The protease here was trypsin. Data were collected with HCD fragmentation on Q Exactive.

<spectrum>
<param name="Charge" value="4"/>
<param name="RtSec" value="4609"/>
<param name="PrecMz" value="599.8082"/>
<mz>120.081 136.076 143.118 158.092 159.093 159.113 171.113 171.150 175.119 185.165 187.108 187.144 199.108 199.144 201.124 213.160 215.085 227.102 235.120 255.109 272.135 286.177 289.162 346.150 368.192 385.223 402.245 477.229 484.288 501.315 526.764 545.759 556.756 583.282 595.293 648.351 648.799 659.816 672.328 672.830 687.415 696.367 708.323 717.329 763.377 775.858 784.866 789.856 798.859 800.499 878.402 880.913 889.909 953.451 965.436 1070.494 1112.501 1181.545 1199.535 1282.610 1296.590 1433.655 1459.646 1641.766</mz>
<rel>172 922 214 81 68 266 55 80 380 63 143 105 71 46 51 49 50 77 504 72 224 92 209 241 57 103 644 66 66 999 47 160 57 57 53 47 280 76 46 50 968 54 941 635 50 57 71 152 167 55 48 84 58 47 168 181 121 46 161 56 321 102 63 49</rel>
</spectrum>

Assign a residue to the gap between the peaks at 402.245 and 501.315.
Here the gap is 99.070, a match for valine (V) with its residue mass of 99.068.

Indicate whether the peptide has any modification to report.
Yes, the following: carbamidomethylation on C9.

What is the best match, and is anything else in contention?
HPEAERLPC(cam)VEDYLSVVLNR
Confidence in the match: 99%

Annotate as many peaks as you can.
  136.08 immonium Y
  158.09 y1-NH3
  159.11 internal SV-CO
  171.15 internal VV-CO
  175.12 y1
  185.17 internal VL-CO
  187.11 internal SV
  199.11 internal PE-CO
  199.14 internal VV
  201.12 internal LS
  213.16 internal VL
  227.10 internal PE
  235.12 b2
  272.14 y2-NH3
  286.18 internal SVV
  289.16 y2
  346.15 b3-H2O
  385.22 y3-NH3
  402.25 y3
  484.29 y4-NH3
  501.32 y4
  545.76 b9^2
  583.28 internal PEAER
  595.29 b10^2
  659.82 b11^2
  687.42 y6
  696.37 internal PEAERL
  708.32 b12-H2O^2
  717.33 b12^2
  789.86 b13-H2O^2
  798.86 b13^2
  800.50 y7
  889.91 b15-H2O^2
  1433.66 b12

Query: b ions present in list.
b2, b9, b10, b11, b12 and b13.